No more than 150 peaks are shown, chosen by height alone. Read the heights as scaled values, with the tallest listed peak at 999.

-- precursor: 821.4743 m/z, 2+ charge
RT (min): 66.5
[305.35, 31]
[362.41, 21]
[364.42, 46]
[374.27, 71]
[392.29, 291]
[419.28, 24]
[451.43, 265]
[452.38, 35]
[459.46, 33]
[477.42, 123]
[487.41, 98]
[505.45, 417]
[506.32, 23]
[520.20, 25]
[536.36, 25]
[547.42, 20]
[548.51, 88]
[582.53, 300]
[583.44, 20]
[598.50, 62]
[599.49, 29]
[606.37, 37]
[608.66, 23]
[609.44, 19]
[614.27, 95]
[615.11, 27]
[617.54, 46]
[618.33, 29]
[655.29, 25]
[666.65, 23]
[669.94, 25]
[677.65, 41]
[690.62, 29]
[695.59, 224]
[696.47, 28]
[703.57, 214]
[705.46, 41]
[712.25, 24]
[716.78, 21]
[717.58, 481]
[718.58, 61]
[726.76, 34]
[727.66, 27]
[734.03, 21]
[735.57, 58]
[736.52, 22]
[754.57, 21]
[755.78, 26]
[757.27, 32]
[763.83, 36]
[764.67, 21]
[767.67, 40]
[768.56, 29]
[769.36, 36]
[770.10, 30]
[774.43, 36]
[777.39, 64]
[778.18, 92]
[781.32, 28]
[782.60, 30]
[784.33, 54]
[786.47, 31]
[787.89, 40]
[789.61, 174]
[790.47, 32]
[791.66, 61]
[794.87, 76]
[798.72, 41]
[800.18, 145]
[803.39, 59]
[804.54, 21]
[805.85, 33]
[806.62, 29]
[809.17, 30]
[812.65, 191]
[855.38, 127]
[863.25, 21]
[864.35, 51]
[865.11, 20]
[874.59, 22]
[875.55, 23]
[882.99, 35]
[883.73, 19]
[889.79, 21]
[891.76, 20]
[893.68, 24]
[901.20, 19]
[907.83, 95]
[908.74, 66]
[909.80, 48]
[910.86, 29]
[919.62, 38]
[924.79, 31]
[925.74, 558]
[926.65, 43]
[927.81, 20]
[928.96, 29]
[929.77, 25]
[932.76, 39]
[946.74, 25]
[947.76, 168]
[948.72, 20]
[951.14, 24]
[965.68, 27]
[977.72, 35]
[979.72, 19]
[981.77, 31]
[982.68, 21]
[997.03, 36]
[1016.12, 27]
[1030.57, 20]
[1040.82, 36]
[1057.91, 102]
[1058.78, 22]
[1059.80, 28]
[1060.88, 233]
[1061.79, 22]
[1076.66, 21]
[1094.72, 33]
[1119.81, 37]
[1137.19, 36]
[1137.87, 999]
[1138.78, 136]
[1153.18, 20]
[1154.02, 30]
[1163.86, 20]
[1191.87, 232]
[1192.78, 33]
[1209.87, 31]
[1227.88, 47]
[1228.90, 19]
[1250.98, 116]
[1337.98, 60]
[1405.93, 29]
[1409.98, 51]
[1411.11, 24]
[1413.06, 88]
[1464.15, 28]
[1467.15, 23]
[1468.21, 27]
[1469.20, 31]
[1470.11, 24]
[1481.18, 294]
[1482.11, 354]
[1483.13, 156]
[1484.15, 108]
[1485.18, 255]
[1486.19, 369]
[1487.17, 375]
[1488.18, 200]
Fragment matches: 451.43 is y1; 582.53 is y2; 695.59 is y3; 925.74 is y5; 1040.82 is y6; 1137.87 is y7; 1250.98 is y8; 392.29 is b1; 505.45 is b2; 717.58 is b4; 947.76 is b6; 1060.88 is b7; 1191.87 is b8; 907.83 is y5-H2O; 1119.81 is y7-H2O; 487.41 is b2-H2O; 364.42 is a1; 477.42 is a2; 812.65 is p-H2O^2+; 452.38 is y1 13C; 506.32 is b2 13C; 583.44 is y2 13C; 696.47 is y3 13C; 718.58 is b4 13C; 926.65 is y5 13C; 948.72 is b6 13C; 1061.79 is b7 13C; 1138.78 is y7 13C; 1192.78 is b8 13C
Assignment: [TMTpro]-SLPDTELMK[TMTpro]
How sure: 0.99
Elemental formula: C60[13C]14H126N12[15N]4O22S; Precursor mass error: +2.2 ppm; Explained intensity: 45%; From protein: Proliferation marker protein Ki-67 (MKI67, P46013); Organism: Homo sapiens; Neutral mass: 1640.934 Da; Residues the ladder does not order: T5-E6

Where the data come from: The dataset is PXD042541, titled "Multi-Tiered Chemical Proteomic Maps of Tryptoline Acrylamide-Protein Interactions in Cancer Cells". Taxonomy: Homo sapiens. Experimental condition: strain: Ramos; material: cells. Peptides were produced with trypsin as the protease. Fragmentation was done with CID. Expect fragment mass errors of up to 0.5 m/z.